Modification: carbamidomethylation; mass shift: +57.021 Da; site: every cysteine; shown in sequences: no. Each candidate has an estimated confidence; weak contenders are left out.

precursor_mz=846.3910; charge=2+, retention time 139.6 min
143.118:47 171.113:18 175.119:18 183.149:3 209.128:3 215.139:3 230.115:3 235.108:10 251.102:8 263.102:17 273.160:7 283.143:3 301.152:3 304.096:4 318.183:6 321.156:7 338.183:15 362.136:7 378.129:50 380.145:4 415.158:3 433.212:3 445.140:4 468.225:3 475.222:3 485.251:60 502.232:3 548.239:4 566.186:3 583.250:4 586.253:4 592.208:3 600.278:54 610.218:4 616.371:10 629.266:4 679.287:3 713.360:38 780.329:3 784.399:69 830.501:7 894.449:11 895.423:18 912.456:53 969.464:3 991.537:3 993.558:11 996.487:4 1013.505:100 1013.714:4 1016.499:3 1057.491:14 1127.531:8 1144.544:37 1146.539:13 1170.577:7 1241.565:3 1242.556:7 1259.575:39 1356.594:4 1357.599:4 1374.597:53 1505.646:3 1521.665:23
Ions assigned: y1 +R (175.119), y2 +Y (338.183), y3 +F (485.251), y4 +D (600.278), y5 +I (713.360), y6 +A (784.399), y7 +Q (912.456), y8 +T (1013.505), y9 +M (1144.544), y10 +D (1259.575), y11 +D (1374.597), y12 +F (1521.665), b2 +GI (171.113), b3 +F (318.183), b4 +D (433.212), b5 +D (548.239), b7 +MT (780.329), y2-NH3 (321.156), y3-NH3 (468.225), y4-NH3 (583.250), y7-H2O (894.449), y7-NH3 (895.423), y8-NH3 (996.487), y9-NH3 (1127.531), y10-H2O (1241.565), y10-NH3 (1242.556), y11-H2O (1356.594), a2 (143.118), internal-TQ (230.115), internal-FD-CO (235.108), internal-FD (263.102), internal-TQA (301.152), internal-FDD (378.129), y11-H2O iso1 (1357.599)
Proposed peptide: GIFDDMTQAIDFYR - very strong, 99%
PTMs: none
Calculated monoisotopic mass: 1690.7661 Da
Explained intensity: 84%
Cleavages seen: 12 of 13
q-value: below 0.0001
Species: Bdellovibrio bacteriovorus

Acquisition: The sample: organism: Bdellovibrio bacteriovorus; material: cells; extract: whole cell extract; method: Q Exactive, HCD, 120 min gradient. Proteolysis was carried out with trypsin. The experiment used HCD for fragmentation.